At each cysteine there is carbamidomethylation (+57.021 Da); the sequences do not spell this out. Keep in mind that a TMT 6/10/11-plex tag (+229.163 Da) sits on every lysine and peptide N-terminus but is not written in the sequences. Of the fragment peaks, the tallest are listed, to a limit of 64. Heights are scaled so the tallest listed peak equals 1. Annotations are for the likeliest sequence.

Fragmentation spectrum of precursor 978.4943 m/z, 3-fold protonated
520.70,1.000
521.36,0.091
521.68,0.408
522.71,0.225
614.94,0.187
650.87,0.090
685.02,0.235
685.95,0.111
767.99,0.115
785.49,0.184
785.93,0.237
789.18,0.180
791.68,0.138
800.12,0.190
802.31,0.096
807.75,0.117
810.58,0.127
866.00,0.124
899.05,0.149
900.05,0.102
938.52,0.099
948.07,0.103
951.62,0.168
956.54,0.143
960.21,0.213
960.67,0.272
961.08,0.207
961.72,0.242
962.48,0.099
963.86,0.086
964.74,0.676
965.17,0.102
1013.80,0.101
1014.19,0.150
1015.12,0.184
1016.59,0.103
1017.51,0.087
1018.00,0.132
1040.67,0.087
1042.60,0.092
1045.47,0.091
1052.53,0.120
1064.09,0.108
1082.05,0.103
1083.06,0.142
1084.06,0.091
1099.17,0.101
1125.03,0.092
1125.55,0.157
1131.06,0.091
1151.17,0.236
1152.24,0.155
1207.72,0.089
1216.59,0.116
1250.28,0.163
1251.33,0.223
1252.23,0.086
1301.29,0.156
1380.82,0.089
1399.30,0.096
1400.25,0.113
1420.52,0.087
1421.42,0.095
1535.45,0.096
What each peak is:
* 685.02 = y7
* 800.12 = y8
* 899.05 = y9
* 1014.19 = y10
* 1151.17 = y11
* 1250.28 = y12
* 1420.52 = y14
* 1099.17 = y21++
* 866.00 = b5
* 1082.05 = b7
* 1399.30 = b10
* 785.49 = b12++
* 960.21 = b15++
* 1018.00 = b16++
* 1125.03 = b18++
* 1064.09 = b7-H2O
* 685.95 = y7 isotope
* 900.05 = y9 isotope
* 1152.24 = y11 isotope
* 1421.42 = y14 isotope
Top candidate: EAFCESEFAVNGIVHDVDVLGAGIR
Conf.: almost certain, 99%
Other possibilities: -
Modified residues: only the fixed ones; Elemental formula: C126[13C]4H202N33[15N]O41S; Theoretical neutral mass: 2932.4592 Da; Precursor error: +0.6 ppm; Share of listed intensity explained: 27%; Cleavages seen: 12 of 24; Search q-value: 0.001; From protein: UPF0450 protein C17orf58 (C17orf58, Q2M2W7); Taxon: Homo sapiens; Neutral mass: 2932.461 Da

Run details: The sample analysed here came from Homo sapiens. Recorded for this sample: material: lens capsule; fraction: 21% acetonitrile elution step. Cleavage enzyme: trypsin. Mass spectrometer Orbitrap Fusion, fragmentation CID. Fragments were measured at unit resolution, so match them within 0.5 m/z.